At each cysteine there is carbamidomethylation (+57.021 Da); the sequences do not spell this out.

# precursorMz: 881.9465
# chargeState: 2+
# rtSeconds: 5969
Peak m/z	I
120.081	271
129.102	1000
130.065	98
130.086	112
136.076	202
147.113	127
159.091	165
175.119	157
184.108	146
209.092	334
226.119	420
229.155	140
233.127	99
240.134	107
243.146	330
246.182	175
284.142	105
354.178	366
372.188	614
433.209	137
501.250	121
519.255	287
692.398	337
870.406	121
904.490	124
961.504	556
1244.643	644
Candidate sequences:
#1 NKEFPWGPDGLFEVK: 99%
Mods: none
Calculated mass: 1761.8726 Da
Mass error: +3.3 ppm
Share of listed intensity explained: 81%
Backbone bonds with an ion: 7 of 14
Order not fixed by the main ion series: N1-K2, P5-W6, G7-D9, G10-E13
Peaks accounted for: 129.102 y1-H2O, 1244.643 y11, 372.188 b3, 961.504 y9, 226.119 b2-NH3, 354.178 b3-H2O, 692.398 y6, 243.146 b2, 519.255 b4, 120.081 immonium F, 246.182 y2, 159.091 immonium W, 229.155 y2-NH3, 433.209 internal DGLF, 147.113 y1, 501.250 b4-H2O, 130.086 y1-NH3, 284.142 internal PW

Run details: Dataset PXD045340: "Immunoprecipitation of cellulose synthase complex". The sample was taken from Arabidopsis thaliana. The study looks for proteins that interact with the cellulose synthase complex in Arabidopsis. It uses GFP-Trap co-immunoprecipitation from seedlings expressing YFP-CESA6 as bait, with a plasma membrane marker, LTi6b-GFP, as the control, followed by LC-MS/MS. 10-day-old seedlings homogenised in Co-IP buffer; 5 mg protein incubated with GFP-Trap A beads, washed, on-bead trypsin digestion with DTT reduction and iodoacetamide alkylation; LC-MS/MS on Q Exactive; Proteome Discoverer 2.4 search. The sample: material: seedlings; genotype: expressing LTi6b-GFP; treatment: control bait LTi6b-GFP; time: 10 days old; extract: GFP-Trap immunoprecipitation, on-bead trypsin digest. enzyme=trypsin. The peptide ions were fragmented by HCD; the mass spectrometer was Q Exactive.